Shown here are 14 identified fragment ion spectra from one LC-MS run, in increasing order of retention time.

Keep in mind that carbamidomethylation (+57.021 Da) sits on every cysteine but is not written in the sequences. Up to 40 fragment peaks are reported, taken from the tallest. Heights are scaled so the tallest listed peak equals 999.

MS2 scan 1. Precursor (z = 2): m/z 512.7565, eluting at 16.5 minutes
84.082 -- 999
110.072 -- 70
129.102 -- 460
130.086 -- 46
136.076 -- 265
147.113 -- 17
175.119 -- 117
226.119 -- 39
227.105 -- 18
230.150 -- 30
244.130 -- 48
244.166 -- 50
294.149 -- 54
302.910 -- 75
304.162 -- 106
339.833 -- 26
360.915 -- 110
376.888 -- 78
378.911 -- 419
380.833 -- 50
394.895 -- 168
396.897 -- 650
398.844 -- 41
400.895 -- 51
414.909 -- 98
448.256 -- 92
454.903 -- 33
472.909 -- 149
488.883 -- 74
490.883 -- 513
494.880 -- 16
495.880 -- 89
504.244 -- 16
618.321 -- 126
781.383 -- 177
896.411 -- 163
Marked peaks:
84.082  K-NH3 immonium
136.076  Y immonium
175.119  y1
226.119  b2-H2O
227.105  b2-NH3
244.130  b2
304.162  y2
504.244  precursor-NH3²⁺
618.321  y5
781.383  y6
896.411  y7
Top hit: KDYGKEER
Estimated probability: 0.99
Order not shown by the fragments: G4-E6

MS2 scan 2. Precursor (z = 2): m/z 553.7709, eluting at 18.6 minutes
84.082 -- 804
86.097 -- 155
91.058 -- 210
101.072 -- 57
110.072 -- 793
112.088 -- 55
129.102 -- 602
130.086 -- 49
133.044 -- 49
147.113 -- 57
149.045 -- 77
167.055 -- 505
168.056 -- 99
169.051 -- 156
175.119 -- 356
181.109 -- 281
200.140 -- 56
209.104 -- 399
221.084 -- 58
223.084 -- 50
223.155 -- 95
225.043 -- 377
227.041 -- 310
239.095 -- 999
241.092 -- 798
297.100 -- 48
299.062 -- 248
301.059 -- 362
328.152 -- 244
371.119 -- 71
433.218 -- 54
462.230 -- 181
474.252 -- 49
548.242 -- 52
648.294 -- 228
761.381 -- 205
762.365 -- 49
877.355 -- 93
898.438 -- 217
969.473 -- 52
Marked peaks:
86.097  L/I immonium
110.072  H immonium
112.088  R-NH3 immonium
175.119  y1
181.109  a2
209.104  b2
328.152  b3-H2O
462.230  y4
648.294  y6
761.381  y7
898.438  y8
969.473  y9
Top hit: HAHIADASER
Estimated probability: 0.99
Order not shown by the fragments: A5-D6, A7-E9

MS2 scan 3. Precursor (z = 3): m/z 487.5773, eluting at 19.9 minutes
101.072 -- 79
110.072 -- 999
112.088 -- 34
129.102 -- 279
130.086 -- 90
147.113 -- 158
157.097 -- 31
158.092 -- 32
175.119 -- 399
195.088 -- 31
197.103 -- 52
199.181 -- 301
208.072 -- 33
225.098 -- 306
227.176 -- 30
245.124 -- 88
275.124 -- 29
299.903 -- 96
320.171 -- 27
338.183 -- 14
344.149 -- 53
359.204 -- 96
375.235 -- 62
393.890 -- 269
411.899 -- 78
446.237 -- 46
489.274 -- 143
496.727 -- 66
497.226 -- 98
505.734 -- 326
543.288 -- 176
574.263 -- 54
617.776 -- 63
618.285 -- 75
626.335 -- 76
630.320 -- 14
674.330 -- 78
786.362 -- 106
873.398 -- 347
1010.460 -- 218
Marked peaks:
110.072  H immonium
112.088  R-NH3 immonium
158.092  y1-NH3
175.119  y1
197.103  int(SH-CO)
199.181  a2
225.098  int(SH)
227.176  b2
275.124  int(HH)
338.183  b6²⁺
375.235  y3
489.274  y4
496.727  y8-H2O²⁺
497.226  y8-NH3²⁺
505.734  y8²⁺
574.263  y9²⁺
617.776  y10²⁺
626.335  y5
674.330  y11²⁺
786.362  y6
873.398  y7
1010.460  y8
Top hit: ILSHHSCHNSIR
Estimated probability: 0.99
Order not shown by the fragments: S10-I11

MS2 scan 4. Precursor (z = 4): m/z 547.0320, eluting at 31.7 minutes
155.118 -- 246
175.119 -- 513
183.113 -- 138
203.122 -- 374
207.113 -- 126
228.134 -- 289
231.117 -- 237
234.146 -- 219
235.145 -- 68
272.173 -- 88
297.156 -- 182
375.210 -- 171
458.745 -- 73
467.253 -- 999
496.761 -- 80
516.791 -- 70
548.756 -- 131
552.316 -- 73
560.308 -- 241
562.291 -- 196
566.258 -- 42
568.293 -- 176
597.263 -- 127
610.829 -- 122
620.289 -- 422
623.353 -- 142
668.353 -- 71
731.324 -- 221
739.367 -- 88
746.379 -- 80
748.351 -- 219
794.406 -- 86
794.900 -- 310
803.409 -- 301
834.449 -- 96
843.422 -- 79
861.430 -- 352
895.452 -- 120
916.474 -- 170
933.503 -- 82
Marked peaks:
175.119  y1
228.134  b2
272.173  y2
297.156  b3-H2O
375.210  y6²⁺
458.745  y8-NH3²⁺
467.253  y8²⁺
516.791  y9²⁺
560.308  y10²⁺
562.291  b6-H2O
568.293  y16³⁺
610.829  y11²⁺
746.379  b8-H2O
794.406  y15-H2O²⁺
794.900  y15-NH3²⁺
803.409  y15²⁺
843.422  y16-NH3²⁺
916.474  y8-NH3
933.503  y8
Top hit: LNSAPPPSSNTSVPSPSHRPR
Estimated probability: 0.99
Order not shown by the fragments: L1-N2, S3-P5, P7-N10, P14-S15, P16-R19

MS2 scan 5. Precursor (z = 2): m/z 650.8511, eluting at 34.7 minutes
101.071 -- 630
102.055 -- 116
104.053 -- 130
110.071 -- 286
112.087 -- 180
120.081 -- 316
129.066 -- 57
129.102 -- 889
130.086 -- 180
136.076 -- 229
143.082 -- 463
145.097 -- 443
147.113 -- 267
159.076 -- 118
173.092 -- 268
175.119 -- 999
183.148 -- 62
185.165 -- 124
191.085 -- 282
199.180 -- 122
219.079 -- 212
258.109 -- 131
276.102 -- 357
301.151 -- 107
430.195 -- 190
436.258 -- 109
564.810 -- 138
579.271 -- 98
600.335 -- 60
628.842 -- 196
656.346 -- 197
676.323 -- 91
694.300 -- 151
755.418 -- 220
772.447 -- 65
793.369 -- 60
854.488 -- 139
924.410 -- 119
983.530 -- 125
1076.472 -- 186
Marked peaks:
101.071  Q immonium
102.055  E immonium
112.087  R-NH3 immonium
145.097  a2
173.092  b2
175.119  y1
301.151  b3
430.195  b4
436.258  y7²⁺
564.810  y9²⁺
600.335  y10²⁺
656.346  y5-NH3
755.418  y6-NH3
772.447  y6
854.488  y7-NH3
983.530  y8-NH3
Top hit: TAQEVVNEVRR
Estimated probability: 0.99
Order not shown by the fragments: V6-R10

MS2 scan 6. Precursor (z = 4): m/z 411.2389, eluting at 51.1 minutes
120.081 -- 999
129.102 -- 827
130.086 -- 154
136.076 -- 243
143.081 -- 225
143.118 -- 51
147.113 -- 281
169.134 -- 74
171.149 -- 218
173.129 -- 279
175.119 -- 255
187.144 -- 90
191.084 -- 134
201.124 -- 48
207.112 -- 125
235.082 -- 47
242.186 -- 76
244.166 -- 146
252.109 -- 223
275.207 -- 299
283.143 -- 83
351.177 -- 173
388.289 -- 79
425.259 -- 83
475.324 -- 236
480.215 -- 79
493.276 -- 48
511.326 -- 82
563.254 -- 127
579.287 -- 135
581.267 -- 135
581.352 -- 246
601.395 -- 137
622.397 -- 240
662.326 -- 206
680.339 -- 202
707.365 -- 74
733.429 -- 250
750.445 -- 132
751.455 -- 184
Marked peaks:
120.081  F immonium
129.102  y1-H2O
130.086  y1-NH3
147.113  y1
171.149  a2
275.207  y2
351.177  int(VNH)
388.289  y3
475.324  y4
622.397  y5
733.429  y6-NH3
750.445  y6
Top hit: VVNHLDTIQFSIKK
Estimated probability: 0.90
Order not shown by the fragments: V1-I8

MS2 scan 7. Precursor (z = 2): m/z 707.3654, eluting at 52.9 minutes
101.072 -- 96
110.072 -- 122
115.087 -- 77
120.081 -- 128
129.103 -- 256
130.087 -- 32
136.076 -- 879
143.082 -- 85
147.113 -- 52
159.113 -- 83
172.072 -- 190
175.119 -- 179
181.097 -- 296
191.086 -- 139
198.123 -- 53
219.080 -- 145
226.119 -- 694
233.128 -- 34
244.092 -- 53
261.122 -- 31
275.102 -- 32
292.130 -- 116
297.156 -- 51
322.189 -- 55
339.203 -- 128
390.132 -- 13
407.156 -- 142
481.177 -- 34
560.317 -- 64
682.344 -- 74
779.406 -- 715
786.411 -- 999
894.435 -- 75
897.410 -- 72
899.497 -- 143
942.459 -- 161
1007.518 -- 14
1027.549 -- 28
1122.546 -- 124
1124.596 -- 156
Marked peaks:
101.072  Q immonium
175.119  y1
191.086  a2
219.080  b2
297.156  int(APQ)
339.203  int(PQI)
560.317  y5
786.411  y7
899.497  y8
1027.549  y9
1124.596  y10
Top hit: SMAPQIPETGNLR
Estimated probability: 0.90
Order not shown by the fragments: S1-M2, P7-E8, T9-L12
Another precursor seems to contribute: YQDLDPTFTGTR, 2+, precursor 707.34. Ions: b2 292.130, b3 407.156, y7 779.406, y8 894.435, y9 1007.518, y10 1122.546

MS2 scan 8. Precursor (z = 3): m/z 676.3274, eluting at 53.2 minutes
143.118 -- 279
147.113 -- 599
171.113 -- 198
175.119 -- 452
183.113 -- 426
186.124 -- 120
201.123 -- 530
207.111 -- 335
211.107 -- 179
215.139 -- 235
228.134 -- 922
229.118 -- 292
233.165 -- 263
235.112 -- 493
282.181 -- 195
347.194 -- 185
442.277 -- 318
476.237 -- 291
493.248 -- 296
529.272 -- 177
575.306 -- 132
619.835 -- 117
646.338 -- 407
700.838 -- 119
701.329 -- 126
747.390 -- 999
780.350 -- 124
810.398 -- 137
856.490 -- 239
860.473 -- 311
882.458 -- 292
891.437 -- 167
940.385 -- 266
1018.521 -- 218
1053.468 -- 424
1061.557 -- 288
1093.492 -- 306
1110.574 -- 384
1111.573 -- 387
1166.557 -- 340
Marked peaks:
147.113  y1
211.107  b2-NH3
228.134  b2
493.248  y4
700.838  y12²⁺
780.350  y7
940.385  y8
1053.468  y9
1166.557  y10
Top hit: LNVEGNPHLLCTADSCVK
Estimated probability: 0.90
Order not shown by the fragments: L1-N2, V3-N6, P7-H8, T12-D14, S15-V17

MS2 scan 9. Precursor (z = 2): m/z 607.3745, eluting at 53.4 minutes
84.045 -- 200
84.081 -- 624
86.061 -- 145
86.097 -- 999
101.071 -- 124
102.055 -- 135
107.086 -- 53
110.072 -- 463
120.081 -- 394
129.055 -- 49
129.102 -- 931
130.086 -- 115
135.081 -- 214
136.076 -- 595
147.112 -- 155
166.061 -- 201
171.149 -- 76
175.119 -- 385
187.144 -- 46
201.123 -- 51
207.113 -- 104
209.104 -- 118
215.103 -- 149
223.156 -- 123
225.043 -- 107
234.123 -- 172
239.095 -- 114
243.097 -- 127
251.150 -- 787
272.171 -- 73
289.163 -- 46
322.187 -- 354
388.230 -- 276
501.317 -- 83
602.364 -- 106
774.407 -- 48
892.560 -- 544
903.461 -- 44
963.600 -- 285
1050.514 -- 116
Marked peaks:
86.097  L/I immonium
110.072  H immonium
175.119  y1
209.104  int(HA)
223.156  a2
251.150  b2
272.171  y2
322.187  b3
892.560  y8
963.600  y9
Top hit: LHAPSPILIPR
Estimated probability: 0.90
Order not shown by the fragments: L1-H2, P4-I9

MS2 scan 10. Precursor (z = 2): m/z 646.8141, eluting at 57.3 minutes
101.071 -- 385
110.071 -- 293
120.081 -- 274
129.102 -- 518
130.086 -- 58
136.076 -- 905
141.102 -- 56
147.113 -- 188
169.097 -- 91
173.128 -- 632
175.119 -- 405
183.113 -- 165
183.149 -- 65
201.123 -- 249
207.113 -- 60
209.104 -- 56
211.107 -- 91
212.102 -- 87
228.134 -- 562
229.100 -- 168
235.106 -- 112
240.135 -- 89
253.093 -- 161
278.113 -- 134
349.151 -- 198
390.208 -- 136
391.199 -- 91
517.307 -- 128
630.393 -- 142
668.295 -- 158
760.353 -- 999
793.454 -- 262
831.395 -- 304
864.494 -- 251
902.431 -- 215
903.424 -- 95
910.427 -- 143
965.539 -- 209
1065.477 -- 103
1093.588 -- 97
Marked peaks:
136.076  Y immonium
175.119  y1
211.107  b2-NH3
228.134  b2
240.135  int(AAP)
349.151  int(NYA)
391.199  b3
760.353  y6
831.395  y7
902.431  y8
1065.477  y9
Top hit: LNYAAPAACWR
Estimated probability: 0.99
Order not shown by the fragments: L1-N2, P6-W10

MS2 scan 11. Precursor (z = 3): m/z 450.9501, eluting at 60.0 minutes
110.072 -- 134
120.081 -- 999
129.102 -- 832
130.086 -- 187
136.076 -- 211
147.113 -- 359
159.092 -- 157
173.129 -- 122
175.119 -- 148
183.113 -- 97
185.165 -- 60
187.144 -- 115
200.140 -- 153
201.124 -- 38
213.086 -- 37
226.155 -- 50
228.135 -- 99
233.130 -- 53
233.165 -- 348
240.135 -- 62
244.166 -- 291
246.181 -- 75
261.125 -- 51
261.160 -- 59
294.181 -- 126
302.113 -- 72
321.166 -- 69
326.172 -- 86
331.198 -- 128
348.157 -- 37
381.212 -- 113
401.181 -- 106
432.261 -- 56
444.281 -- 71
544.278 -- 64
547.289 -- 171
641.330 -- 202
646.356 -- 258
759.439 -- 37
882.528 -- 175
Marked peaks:
129.102  y1-H2O
130.086  y1-NH3
147.113  y1
200.140  a2
226.155  b4-H2O²⁺
228.135  b2
244.166  y2
326.172  int(PDI)
331.198  y3
444.281  y4
882.528  y8
Top hit: LNIKPDIILSPK
Estimated probability: 0.99
Order not shown by the fragments: L1-N2, I3-K4, P5-I8

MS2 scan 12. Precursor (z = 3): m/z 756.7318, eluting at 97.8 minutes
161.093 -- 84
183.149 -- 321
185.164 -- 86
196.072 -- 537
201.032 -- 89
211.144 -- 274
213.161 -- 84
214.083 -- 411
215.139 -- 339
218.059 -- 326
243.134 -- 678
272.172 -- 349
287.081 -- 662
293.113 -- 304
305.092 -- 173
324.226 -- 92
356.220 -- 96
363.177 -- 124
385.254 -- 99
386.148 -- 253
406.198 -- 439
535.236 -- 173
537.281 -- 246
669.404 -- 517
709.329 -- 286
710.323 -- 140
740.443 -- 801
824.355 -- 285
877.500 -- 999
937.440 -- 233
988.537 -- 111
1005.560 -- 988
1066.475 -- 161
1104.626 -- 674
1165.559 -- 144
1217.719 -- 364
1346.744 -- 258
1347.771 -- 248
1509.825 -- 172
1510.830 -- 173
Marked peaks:
183.149  int(LP-CO)
185.164  int(VI-CO)
211.144  int(LP)
213.161  int(VI)
215.139  int(IE-CO)
218.059  b2
243.134  int(IE)
272.172  y2
287.081  b3-H2O
293.113  int(YE)
305.092  b3
324.226  int(ILP)
356.220  int(IEL)
385.254  y3
386.148  b4-H2O
406.198  int(ELY)
535.236  int(ELYE)
669.404  y6
740.443  y7
877.500  y8
988.537  y9-NH3
1005.560  y9
1104.626  y10
1217.719  y11
1346.744  y12
1509.825  y13
1510.830  y13 13C
Top hit: GCSVIELYELVQHAGNILPR
Estimated probability: 0.99
Order not shown by the fragments: G1-C2, V4-L7, G15-I17, P19-R20

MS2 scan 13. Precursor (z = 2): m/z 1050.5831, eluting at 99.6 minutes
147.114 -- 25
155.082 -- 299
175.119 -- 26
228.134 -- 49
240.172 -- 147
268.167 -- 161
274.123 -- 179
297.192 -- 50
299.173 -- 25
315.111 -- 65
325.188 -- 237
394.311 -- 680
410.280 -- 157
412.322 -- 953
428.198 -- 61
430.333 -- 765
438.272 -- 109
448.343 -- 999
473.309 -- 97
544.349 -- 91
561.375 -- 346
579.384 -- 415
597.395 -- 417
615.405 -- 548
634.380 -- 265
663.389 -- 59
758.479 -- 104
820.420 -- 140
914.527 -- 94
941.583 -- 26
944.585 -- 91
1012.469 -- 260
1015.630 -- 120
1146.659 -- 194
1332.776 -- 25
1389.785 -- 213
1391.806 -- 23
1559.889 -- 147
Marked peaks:
147.114  y1
274.123  b2
428.198  b4
473.309  y4
544.349  y5
758.479  y7
944.585  y9
1146.659  y11
1389.785  y14
1559.889  y16
Top hit: LCPGIGLGSVMASVTLANLVK
Estimated probability: 0.99
Order not shown by the fragments: L1-C2, P3-G4, G6-L7, G8-V10, M11-A12, S13-V14, T15-L16, N18-V20

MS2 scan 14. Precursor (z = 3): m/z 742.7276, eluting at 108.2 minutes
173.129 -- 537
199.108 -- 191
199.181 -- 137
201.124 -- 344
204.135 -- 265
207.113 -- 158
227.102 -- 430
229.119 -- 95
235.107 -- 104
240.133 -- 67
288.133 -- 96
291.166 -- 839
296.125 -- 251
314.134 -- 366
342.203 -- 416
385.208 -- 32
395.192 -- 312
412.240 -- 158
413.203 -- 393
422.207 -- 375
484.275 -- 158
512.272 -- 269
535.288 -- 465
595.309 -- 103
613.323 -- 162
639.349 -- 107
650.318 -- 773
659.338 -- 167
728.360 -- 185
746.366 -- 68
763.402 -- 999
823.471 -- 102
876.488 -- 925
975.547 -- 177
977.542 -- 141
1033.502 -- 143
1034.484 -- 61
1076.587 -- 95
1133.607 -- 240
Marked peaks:
173.129  a2
199.108  int(TP)
201.124  b2
204.135  y2
207.113  int(FS-CO)
227.102  int(PE)
229.119  int(LD)
235.107  int(FS)
291.166  y3
296.125  int(PES-H2O)
314.134  int(PES)
342.203  int(LLD)
413.203  int(PESV)
422.207  y4
512.272  int(PESVV)
535.288  y5
595.309  b6-H2O
613.323  b6
650.318  y6
659.338  int(PESVVF)
763.402  y7
876.488  y8
975.547  y9
Top hit: VTPESVVFSFGTVLLDLMSGK
Estimated probability: 0.99
Order not shown by the fragments: V1-T2, P3-V6, V7-T12, G20-K21

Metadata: Origin (species): Arabidopsis thaliana. The study sought candidate interactors of post-Golgi Rab GTPases in Arabidopsis roots. GFP-tagged RAB-A5c, RAB-A2a and RAB-G3f were pulled down with anti-GFP beads from crosslinked microsomes, with untagged wild-type Col-0 plants as control, about three replicates per line. Interactor lists were ranked by comparing the proteomes. Sample conditions: strain: Col-0; material: roots; treatment: naphthyl acetic acid; dose: 5 µM; time: 3 days after treatment (17 days growth); medium: 0.3x Murashige and Skoog, 1% sucrose, liquid; extract: anti-GFP co-immunoprecipitation of crosslinked microsomes. The proteins had been digested by trypsin. MS used: Q Exactive.